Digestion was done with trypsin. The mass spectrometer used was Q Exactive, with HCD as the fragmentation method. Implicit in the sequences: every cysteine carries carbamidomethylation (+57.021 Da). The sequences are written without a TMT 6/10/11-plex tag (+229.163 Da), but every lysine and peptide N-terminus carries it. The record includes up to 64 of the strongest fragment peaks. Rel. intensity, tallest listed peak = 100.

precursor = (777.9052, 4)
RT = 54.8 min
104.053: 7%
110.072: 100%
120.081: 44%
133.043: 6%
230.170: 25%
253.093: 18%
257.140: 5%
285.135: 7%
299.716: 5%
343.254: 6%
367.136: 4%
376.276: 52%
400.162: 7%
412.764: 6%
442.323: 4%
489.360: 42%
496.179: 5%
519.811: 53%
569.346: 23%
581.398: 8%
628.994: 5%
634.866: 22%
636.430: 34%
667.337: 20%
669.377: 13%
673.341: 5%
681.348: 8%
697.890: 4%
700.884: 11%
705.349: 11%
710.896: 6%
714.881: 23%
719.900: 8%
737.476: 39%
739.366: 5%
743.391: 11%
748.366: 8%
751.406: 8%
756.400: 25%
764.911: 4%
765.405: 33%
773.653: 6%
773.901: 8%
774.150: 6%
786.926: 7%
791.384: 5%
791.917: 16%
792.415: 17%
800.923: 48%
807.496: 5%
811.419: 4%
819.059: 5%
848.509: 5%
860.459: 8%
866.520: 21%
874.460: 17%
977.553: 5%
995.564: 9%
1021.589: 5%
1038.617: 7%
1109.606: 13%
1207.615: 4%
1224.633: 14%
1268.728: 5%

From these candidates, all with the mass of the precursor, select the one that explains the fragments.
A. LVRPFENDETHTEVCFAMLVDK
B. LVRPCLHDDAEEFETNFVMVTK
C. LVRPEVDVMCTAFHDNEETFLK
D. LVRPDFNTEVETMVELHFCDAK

C

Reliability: 0.99
Fragment ions: immonium M 104.053, immonium H 110.072, immonium F 120.081, immonium C(cam) 133.043, whole tag 230.170, int(HD) 253.093, int(FH-CO) 257.140, int(FH) 285.135, b3^2 299.716, b1 343.254, int(HDN) 367.136, y1 376.276, int(FHD) 400.162, b5^2 412.764, b2 442.323, y2 489.360, int(HDNE) 496.179, b7^2 519.811, b8^2 569.346, b3-NH3 581.398, b14^3 628.994, b9^2 634.866, y3 636.430, b15^3 667.337, y9^2 681.348, b16^3 705.349, b10^2 714.881, y4 737.476, b17^3 748.366, b11-H2O^2 756.400, b11^2 765.405, p-NH3^4 773.653, p-NH3^4 iso1 773.901, p-NH3^4 iso2 774.150, b18^3 791.384, b12-H2O^2 791.917, b12-NH3^2 792.415, b12^2 800.923, b5-NH3 807.496, y5-H2O 848.509, y5 866.520, b13^2 874.460, y6-H2O 977.553, y6 995.564, b7-NH3 1021.589, b7 1038.617, y7 1109.606, y8-NH3 1207.615, y8 1224.633, b9 1268.728